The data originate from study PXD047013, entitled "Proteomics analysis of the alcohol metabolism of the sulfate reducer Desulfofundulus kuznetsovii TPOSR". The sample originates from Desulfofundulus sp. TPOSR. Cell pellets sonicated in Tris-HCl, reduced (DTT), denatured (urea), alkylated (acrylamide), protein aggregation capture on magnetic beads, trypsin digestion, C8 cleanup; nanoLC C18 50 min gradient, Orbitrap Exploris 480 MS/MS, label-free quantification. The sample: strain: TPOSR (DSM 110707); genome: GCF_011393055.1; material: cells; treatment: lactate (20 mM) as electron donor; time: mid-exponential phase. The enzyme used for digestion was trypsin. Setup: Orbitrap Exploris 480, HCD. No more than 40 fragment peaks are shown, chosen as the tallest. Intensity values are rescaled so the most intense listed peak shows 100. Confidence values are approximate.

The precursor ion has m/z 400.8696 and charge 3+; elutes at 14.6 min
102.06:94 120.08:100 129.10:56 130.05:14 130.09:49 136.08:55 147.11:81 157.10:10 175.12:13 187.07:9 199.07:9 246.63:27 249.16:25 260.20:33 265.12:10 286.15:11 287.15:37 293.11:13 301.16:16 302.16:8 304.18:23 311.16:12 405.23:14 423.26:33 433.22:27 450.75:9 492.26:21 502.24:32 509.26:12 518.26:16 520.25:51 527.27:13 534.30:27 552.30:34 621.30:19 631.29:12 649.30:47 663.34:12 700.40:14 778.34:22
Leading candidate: FRESEEYIK
Match probability: 0.99
Lower-ranked matches: none
Theoretical neutral mass: 1199.5823 Da | Error: +3.9 ppm | Bonds covered: 8 of 8 | Precursor neutral mass: 1199.587 Da | Order not shown by the fragments: none
Matched peaks: 102.06 is immonium E, 120.08 is immonium F, 129.10 is y1-18, 130.09 is y1-17, 136.08 is immonium Y, 147.11 is y1, 260.20 is y2, 265.12 is int EY-28, 287.15 is b2-17, 293.11 is int EY, 304.18 is b2, 405.23 is a3, 423.26 is y3, 433.22 is b3, 492.26 is a4, 502.24 is b4-18, 518.26 is y8-18(2+), 520.25 is b4, 527.27 is y8(2+), 534.30 is y4-18, 552.30 is y4, 621.30 is a5, 631.29 is b5-18, 649.30 is b5, 663.34 is y5-18, 778.34 is b6